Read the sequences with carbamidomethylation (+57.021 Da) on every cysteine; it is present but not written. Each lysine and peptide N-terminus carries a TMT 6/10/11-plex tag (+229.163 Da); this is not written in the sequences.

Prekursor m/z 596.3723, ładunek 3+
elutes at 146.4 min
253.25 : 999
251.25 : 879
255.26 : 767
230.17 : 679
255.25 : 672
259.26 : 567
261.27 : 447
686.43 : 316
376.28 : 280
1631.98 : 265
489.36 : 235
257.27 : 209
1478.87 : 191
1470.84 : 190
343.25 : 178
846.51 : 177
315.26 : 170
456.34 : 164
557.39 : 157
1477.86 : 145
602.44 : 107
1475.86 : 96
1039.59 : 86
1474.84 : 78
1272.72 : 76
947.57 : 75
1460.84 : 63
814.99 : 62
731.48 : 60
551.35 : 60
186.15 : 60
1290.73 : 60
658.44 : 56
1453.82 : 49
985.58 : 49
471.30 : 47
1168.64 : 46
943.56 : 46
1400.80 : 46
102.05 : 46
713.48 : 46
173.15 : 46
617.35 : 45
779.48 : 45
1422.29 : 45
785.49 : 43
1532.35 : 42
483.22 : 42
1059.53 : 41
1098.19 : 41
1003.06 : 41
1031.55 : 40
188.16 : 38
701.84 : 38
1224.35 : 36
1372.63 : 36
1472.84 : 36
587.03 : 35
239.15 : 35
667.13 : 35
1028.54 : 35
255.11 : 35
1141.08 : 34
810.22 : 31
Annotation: 376.28 -> y1 +K, 489.36 -> y2 +L, 602.44 -> y3 +L, 731.48 -> y4 +E, 846.51 -> y5 +D, 551.35 -> y7(2+) +VR, 343.25 -> b1 +I, 456.34 -> b2 +L, 557.39 -> b3 +T, 686.43 -> b4 +E, 785.49 -> b5 +V, 471.30 -> b6(2+) +R, 713.48 -> y4-H2O, 985.58 -> y6-NH3, 1039.59 -> b7-NH3, 1168.64 -> b8-NH3, 315.26 -> a1, 658.44 -> a4, 102.05 -> Imm-E, 230.17 -> intact tag
Best match: ILTEVRDELLK
P(correct): 0.99
Modifications: only the fixed ones; Monoisotopic mass: 1786.0970 Da; Explained intensity: 30%; Backbone bonds with an ion: 10 of 10; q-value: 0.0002; Species: Mytilus galloprovincialis; Precursor neutral mass: 1786.095 Da; Order taken from the database: none

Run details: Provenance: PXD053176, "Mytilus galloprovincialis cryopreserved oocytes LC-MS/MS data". Organism(s): Mytilus galloprovincialis. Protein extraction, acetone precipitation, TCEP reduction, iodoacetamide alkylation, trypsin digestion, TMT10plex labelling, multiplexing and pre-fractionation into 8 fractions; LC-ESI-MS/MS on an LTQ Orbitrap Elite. Experimental condition: material: oocytes; multiplexed conditions: seawater control, DMSO 1.5 M, ethylene glycol 1.5 M, each cryoprotectant with flash freezing or monitored slow freezing; fraction: 5. Proteins were cut into peptides with trypsin. Acquisition was done on LTQ Orbitrap Elite.